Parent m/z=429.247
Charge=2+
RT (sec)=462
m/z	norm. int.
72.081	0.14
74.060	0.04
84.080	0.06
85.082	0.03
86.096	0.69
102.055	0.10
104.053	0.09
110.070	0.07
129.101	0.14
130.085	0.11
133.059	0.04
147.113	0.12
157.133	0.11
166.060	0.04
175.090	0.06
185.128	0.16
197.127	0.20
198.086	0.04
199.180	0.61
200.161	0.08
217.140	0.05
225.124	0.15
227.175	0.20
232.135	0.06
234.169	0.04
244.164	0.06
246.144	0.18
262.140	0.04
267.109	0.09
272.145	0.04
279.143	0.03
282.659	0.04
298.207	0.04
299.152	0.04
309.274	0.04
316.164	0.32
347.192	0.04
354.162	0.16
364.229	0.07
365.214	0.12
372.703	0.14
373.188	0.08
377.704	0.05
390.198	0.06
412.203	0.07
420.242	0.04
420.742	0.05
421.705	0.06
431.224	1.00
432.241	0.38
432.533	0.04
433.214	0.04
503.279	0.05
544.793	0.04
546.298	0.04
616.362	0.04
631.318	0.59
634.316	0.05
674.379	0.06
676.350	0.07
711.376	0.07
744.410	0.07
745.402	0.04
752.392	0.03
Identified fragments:
86.10 imm. L/I
199.18 a2
631.32 y5
316.16 y5 2+
227.18 b2
372.70 y6 2+
129.10 y1-H2O
147.11 y1
365.21 y3
130.09 y1-NH3
102.06 imm. E
267.11 int(HE)
364.23 b3
744.41 y6
711.38 b6
110.07 imm. H
84.08 imm. K-NH3
420.74 precursor-NH3 2+
420.24 precursor-H2O 2+
347.19 b6-H2O 2+
Top candidate: LIHEFAK
How sure: highly likely
Molecular formula: C41H64N10O10 | Explained intensity: 47% | Bond coverage: 5 of 6 | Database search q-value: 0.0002 | Protein match: Large ribosomal subunit protein uL10 (rplJ, G4STN0) | Location: 95-101 | Organism: Methylotuvimicrobium alcaliphilum | Order not shown by the fragments: F5-A6

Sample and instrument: Species of origin: Methylotuvimicrobium alcaliphilum 20Z. Batch cultures in 10 ml Pi medium (3% NaCl) under methane:air at 30°C; cells harvested at 24 and 48 h, stored at −80°C; whole-proteome digestion and LC-MS/MS per published protocol; label-free NSAF quantification. The sample: material: cells; medium: Pi medium with methane. Digestion of the proteins employed trypsin. Which instrument? 6550 iFunnel Q-TOF LC/MS.